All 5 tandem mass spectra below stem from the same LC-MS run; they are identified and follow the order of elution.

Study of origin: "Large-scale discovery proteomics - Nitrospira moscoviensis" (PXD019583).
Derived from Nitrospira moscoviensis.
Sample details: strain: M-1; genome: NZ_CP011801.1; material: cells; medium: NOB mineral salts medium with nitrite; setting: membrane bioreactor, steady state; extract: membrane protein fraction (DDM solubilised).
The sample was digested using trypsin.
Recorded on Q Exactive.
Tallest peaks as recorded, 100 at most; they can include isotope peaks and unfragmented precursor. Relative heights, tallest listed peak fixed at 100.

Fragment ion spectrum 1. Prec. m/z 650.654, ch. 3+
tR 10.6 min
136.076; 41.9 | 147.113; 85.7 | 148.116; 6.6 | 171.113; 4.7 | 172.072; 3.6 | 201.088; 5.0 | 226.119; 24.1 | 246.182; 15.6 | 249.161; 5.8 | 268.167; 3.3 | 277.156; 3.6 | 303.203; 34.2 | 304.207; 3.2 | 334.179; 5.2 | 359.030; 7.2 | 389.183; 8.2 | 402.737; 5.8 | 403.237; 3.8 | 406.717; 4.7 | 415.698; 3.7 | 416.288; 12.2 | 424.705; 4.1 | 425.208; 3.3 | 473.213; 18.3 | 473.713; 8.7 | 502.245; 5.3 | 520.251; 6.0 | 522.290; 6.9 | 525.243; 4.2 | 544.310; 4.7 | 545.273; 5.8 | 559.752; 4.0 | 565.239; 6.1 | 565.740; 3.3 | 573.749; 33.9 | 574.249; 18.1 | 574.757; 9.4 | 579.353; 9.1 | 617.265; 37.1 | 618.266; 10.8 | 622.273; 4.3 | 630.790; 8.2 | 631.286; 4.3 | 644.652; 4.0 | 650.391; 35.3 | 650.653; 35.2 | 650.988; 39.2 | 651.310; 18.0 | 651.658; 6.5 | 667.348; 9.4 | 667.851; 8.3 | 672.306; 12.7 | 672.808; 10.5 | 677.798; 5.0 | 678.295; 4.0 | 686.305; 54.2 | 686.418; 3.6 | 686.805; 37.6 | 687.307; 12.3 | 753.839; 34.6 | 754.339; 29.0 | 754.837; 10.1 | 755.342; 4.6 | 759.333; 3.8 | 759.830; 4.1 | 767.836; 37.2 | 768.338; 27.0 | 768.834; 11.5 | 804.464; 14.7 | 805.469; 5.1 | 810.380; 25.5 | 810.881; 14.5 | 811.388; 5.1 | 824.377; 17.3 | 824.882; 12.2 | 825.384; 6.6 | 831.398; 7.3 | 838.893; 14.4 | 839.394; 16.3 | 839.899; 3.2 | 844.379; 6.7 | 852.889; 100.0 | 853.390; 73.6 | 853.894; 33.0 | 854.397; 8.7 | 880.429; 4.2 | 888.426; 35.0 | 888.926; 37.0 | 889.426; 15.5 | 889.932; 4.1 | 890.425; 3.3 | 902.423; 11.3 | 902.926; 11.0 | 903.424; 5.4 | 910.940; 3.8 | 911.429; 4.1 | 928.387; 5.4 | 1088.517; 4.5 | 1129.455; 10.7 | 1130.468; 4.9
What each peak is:
- imm. Y, 136.076
- y1, 147.113
- y1 iso1, 148.116
- LG internal, 171.113
- b3, 172.072
- PQ internal, 226.119
- y2, 246.182
- YL-CO internal, 249.161
- YL internal, 277.156
- y3, 303.203
- y3 iso1, 304.207
- YLG internal, 334.179
- PQY internal, 389.183
- y7²⁺, 402.737
- y7²⁺ iso1, 403.237
- b9²⁺, 415.698
- y4, 416.288
- b10²⁺, 473.213
- b10²⁺ iso1, 473.713
- b12-NH3²⁺, 565.239
- b12-NH3²⁺ iso1, 565.740
- b12²⁺, 573.749
- b12²⁺ iso1, 574.249
- y5, 579.353
- b7, 617.265
- b7 iso1, 618.266
- b13²⁺, 622.273
- precursor-H2O³⁺, 644.652
- precursor³⁺, 650.653
- precursor³⁺ iso1, 650.988
- y12²⁺, 667.348
- y12²⁺ iso1, 667.851
- b14-NH3²⁺, 677.798
- b14-NH3²⁺ iso1, 678.295
- b14²⁺, 686.305
- b14²⁺ iso1, 686.805
- b14²⁺ iso2, 687.307
- b15²⁺, 767.836
- b15²⁺ iso1, 768.338
- b15²⁺ iso2, 768.834
- y7, 804.464
- y7 iso1, 805.469
- b16²⁺, 824.377
- b16²⁺ iso1, 824.882
- b16²⁺ iso2, 825.384
- b17-NH3²⁺, 844.379
- b17²⁺, 852.889
- b17²⁺ iso1, 853.390
- b17²⁺ iso2, 853.894
- b17²⁺ iso3, 854.397
- b18²⁺, 902.423
- b18²⁺ iso1, 902.926
- b18²⁺ iso2, 903.424
- b10-NH3, 928.387
- b12-NH3, 1129.455
- b12-NH3 iso1, 1130.468
Putative peptide: GGGSSRN[Deamidated]GRDSNPQYLGVK (99%)

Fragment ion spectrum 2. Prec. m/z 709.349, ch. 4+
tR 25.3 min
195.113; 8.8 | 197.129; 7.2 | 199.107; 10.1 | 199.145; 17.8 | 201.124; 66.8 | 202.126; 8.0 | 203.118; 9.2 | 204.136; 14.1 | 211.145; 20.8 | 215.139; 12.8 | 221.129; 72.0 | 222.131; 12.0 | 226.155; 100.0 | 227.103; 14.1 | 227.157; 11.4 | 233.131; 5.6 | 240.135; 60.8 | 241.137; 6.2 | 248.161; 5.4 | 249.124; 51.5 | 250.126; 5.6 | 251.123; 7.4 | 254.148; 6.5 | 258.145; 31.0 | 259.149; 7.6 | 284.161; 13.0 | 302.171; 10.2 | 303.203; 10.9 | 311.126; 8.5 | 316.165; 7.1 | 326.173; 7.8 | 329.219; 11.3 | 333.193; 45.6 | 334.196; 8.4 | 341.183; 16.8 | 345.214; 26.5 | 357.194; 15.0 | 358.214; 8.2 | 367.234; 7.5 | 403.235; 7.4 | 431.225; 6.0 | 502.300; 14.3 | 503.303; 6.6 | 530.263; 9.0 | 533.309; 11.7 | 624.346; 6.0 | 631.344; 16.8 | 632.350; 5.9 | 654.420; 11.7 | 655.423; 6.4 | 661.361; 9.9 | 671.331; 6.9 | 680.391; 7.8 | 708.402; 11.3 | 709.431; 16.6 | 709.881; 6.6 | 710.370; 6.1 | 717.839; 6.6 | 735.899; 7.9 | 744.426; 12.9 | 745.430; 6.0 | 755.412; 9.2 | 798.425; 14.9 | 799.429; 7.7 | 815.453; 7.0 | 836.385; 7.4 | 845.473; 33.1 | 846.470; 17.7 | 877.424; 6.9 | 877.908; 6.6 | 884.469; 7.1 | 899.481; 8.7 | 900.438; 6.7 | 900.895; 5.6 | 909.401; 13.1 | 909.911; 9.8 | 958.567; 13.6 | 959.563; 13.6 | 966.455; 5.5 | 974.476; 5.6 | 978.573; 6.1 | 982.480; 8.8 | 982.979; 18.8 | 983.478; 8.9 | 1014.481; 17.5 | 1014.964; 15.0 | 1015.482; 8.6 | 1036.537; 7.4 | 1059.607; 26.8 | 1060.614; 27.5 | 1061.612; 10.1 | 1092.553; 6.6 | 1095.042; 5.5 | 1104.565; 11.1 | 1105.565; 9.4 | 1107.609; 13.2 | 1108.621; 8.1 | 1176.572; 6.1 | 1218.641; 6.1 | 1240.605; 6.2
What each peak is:
- b2, 201.124
- b2 iso1, 202.126
- b3-H2O, 284.161
- b3, 302.171
- y2-NH3, 316.165
- y2, 333.193
- y2 iso1, 334.196
- b4-H2O, 431.225
- y4, 533.309
- y5, 661.361
- y6, 798.425
- y6 iso1, 799.429
- b8-H2O, 884.469
- y7, 899.481
- y16-NH3²⁺, 900.895
- y16²⁺, 909.401
- y18-CH4SO²⁺, 982.480
- y18-CH4SO²⁺ iso1, 982.979
- y18-CH4SO²⁺ iso2, 983.478
- y18²⁺, 1014.481
- y8, 1036.537
- y10, 1240.605
Putative peptide: TVTFMPKPIFGDNGSGM[Oxidation]HTHQSIWK via the M+2 peak (85%)

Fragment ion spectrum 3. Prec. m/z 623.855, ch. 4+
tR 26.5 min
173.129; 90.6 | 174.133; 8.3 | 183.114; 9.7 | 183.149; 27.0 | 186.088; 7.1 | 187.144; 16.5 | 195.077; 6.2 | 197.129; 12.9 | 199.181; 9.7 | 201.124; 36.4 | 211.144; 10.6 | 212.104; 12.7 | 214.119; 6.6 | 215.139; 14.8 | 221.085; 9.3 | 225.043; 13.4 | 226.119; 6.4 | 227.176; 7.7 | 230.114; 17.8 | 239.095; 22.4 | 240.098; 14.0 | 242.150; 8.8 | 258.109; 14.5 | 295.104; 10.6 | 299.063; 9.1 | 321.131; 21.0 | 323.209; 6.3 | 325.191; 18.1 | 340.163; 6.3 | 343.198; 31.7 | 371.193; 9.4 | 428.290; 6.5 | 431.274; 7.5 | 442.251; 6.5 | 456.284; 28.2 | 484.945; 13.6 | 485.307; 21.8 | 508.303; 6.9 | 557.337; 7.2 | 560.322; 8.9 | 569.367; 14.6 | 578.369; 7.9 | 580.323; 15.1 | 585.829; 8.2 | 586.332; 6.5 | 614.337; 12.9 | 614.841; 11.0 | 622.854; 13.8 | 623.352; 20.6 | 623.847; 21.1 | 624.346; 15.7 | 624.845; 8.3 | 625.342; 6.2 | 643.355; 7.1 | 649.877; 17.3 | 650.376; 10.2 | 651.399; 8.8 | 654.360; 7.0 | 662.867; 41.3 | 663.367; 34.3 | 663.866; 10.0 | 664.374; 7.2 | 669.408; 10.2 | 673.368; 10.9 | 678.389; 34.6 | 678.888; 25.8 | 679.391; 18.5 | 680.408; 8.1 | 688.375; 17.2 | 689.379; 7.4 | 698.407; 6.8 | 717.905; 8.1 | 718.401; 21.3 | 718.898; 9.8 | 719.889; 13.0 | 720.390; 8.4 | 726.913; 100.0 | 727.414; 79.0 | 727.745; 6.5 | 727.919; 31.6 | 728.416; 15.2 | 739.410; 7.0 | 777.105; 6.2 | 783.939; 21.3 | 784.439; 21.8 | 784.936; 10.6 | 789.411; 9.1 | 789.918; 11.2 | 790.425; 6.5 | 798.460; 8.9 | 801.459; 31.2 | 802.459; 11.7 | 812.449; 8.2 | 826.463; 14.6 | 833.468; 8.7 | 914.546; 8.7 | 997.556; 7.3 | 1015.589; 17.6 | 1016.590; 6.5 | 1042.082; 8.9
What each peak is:
- a2, 187.144
- b2-H2O, 197.129
- PGG internal, 212.104
- b2, 215.139
- b3-H2O, 325.191
- PGGQ internal, 340.163
- b3, 343.198
- IEQ internal, 371.193
- a4, 428.290
- b4, 456.284
- y13³⁺, 484.945
- y9²⁺, 557.337
- b5, 569.367
- y11²⁺, 649.877
- y11²⁺ iso1, 650.376
- y12²⁺, 678.389
- y12²⁺ iso1, 678.888
- y12²⁺ iso2, 679.391
- b6, 698.407
- y13-NH3²⁺, 718.401
- y13-NH3²⁺ iso1, 718.898
- y13²⁺, 726.913
- y13²⁺ iso1, 727.414
- y13²⁺ iso2, 727.919
- y13²⁺ iso3, 728.416
- y14²⁺, 783.939
- y14²⁺ iso1, 784.439
- y14²⁺ iso2, 784.936
- b7, 826.463
- y15²⁺, 833.468
Putative peptide: ITQLIEQVNPGGQVWNVRVGRK via the M+1 peak (98%)

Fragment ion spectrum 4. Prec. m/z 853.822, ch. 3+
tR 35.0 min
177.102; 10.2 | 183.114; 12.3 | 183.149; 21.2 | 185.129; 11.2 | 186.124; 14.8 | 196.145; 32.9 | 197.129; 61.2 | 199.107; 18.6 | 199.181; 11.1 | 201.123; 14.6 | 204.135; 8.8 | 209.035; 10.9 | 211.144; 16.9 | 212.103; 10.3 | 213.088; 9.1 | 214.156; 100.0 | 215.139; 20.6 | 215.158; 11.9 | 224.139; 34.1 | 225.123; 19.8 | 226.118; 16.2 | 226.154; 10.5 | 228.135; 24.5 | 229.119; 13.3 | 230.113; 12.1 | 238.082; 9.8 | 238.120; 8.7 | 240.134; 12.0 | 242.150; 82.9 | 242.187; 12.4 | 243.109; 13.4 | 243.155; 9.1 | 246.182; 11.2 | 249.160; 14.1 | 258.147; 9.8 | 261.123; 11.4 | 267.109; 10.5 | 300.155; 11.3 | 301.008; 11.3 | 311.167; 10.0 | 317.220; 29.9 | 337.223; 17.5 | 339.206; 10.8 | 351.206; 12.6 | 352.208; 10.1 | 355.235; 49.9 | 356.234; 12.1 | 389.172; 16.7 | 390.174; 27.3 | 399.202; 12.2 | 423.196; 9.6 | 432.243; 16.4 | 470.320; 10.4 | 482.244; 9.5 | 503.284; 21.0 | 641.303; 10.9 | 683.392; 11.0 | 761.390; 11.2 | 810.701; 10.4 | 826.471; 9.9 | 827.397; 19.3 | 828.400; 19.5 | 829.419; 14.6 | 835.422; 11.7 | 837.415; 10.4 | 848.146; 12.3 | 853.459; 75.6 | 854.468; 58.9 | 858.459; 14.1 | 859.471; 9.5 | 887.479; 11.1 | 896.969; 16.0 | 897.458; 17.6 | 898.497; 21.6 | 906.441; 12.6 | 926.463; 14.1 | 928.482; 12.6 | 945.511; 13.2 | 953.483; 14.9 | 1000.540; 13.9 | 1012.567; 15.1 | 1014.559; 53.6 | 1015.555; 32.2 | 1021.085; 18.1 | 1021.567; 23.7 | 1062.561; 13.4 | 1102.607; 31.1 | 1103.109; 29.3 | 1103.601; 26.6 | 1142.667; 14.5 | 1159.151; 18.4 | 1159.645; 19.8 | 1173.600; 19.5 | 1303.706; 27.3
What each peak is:
- a2, 214.156
- a2 iso1, 215.158
- b2-H2O, 224.139
- b2-NH3, 225.123
- b2, 242.150
- b2 iso1, 243.155
- y2, 246.182
- LAD internal, 300.155
- y3, 317.220
- b3-H2O, 337.223
- b3, 355.235
- GVNQ internal, 399.202
- y4, 432.243
- y5, 503.284
- y20-NH3²⁺, 1012.567
- y10, 1014.559
- y10 iso1, 1015.555
- y20²⁺, 1021.085
- y21²⁺, 1102.607
- y21²⁺ iso1, 1103.109
- y21²⁺ iso2, 1103.601
- y11, 1142.667
- y22²⁺, 1159.151
- y22²⁺ iso1, 1159.645
- b11-NH3, 1173.600
- b12, 1303.706
Putative peptide: QLLYSEAARASILKGVNQLADAVK via the M+1 peak (90%)

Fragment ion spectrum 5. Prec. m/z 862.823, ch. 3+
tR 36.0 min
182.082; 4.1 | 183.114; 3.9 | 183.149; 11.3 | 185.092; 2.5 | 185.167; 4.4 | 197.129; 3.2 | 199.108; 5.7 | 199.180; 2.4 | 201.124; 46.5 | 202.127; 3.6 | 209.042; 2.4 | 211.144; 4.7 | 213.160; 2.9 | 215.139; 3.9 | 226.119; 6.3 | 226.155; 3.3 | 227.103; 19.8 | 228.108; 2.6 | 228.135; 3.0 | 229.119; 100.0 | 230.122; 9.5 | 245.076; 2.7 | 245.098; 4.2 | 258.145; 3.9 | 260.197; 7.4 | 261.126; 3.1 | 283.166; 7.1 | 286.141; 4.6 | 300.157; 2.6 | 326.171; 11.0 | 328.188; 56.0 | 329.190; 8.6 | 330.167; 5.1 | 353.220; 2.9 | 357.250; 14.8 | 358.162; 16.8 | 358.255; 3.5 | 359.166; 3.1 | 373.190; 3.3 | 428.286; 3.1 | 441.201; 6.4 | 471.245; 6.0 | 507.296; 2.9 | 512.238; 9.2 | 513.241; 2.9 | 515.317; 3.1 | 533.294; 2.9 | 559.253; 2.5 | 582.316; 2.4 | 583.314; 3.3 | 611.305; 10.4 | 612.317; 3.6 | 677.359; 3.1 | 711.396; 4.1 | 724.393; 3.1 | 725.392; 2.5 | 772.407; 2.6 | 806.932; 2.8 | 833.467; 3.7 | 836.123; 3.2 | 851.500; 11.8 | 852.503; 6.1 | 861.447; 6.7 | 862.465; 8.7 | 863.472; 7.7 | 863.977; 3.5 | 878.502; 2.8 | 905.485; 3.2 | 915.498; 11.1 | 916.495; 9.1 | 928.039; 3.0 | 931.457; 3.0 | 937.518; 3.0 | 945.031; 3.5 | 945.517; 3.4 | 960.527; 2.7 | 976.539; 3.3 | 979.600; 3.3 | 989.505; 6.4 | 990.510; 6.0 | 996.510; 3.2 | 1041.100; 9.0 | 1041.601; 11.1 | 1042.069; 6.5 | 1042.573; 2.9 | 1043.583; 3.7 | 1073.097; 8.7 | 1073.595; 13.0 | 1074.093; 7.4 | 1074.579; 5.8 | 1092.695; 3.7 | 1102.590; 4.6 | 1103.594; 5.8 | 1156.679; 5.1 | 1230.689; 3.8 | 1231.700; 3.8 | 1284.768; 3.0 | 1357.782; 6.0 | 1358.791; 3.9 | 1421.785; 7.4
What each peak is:
- IP-CO internal, 183.149
- LV-CO internal, 185.167
- PE-CO internal, 199.108
- a2, 201.124
- a2 iso1, 202.127
- IP internal, 211.144
- LV internal, 213.160
- KP internal, 226.155
- PE internal, 227.103
- PE internal iso1, 228.108
- b2, 229.119
- b2 iso1, 230.122
- VSA internal, 258.145
- y2, 260.197
- VDA internal, 286.141
- PEV internal, 326.171
- b3, 328.188
- b3 iso1, 329.190
- y3, 357.250
- y3 iso1, 358.255
- y4, 428.286
- PEVD internal, 441.201
- PEVDA internal, 512.238
- PEVDA internal iso1, 513.241
- y5, 515.317
- PGM[Oxidation]VSA internal, 559.253
- PEVDAV internal, 611.305
- y13²⁺, 711.396
- y9-CH4SO, 851.500
- y9-CH4SO iso1, 852.503
- y9, 915.498
- y9 iso1, 916.495
- y10-CH4SO, 979.600
- y10, 1043.583
- y20²⁺, 1073.097
- y20²⁺ iso1, 1073.595
- y20²⁺ iso2, 1074.093
- y11, 1156.679
- y13, 1421.785
Putative peptide: DLVIPEVDAVIHQLKPGM[Oxidation]VSAPIK via the M+1 peak (90%)